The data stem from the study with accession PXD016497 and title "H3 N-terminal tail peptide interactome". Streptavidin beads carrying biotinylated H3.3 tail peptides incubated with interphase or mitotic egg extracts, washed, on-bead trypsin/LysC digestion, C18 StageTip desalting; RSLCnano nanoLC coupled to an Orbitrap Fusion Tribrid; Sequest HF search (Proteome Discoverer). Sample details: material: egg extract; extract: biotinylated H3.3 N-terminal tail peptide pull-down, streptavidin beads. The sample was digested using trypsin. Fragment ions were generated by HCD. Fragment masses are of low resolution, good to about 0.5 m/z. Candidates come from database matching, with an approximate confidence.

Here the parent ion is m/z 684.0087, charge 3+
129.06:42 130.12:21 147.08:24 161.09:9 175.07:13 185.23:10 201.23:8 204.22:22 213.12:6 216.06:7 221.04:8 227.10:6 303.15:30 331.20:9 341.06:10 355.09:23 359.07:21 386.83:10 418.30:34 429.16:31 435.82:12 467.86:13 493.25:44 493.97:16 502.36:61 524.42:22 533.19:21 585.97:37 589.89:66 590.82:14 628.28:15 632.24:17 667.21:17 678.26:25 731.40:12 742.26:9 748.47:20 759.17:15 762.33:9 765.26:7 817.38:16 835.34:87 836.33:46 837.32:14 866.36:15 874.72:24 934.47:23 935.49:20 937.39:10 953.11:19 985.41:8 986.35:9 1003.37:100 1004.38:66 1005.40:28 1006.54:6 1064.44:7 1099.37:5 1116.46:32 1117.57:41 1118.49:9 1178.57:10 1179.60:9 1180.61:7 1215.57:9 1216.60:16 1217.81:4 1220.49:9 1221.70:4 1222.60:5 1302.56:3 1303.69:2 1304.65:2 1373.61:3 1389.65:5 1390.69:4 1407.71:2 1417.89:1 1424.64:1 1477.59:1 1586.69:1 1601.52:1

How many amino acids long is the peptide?
18 residues.

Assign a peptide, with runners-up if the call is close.
- QLRTEMEDLVSSKDDVGK, 99%

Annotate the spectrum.
129.06 is y1-H2O; 147.08 is y1; 204.22 is y2; 303.15 is y3; 331.20 is y6++; 418.30 is y4 or y8++; 467.86 is y9++; 502.36 is b8++; 524.42 is y10++; 533.19 is y5; 628.28 is b5; 678.26 is prec-H2O+++; 731.40 is y7-NH3 or a6; 742.26 is b6-NH3; 748.47 is y7; 759.17 is b13++ or b6; 817.38 is y8-H2O or b14++; 835.34 is y8; 836.33 is y8 M+1; 874.72 is b15++; 934.47 is y9; 985.41 is b8-H2O; 986.35 is b8-NH3; 1003.37 is b8; 1004.38 is b8 M+1; 1099.37 is b9-NH3; 1116.46 is b9; 1215.57 is b10; 1302.56 is b11; 1303.69 is b11 M+1; 1389.65 is b12; 1390.69 is b12 M+1

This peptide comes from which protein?
Myosin-9 (myh9.L, O93522), residues 1501 to 1518 (other genes whose proteins hold it: 2).

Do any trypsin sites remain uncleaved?
2 skipped, after R3 and K13.

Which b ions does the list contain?
b5, b8, b9, b10, b11, b12 and b15.

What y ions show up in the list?
y1, y2, y3, y5, y6, y7, y8, y9 and y10.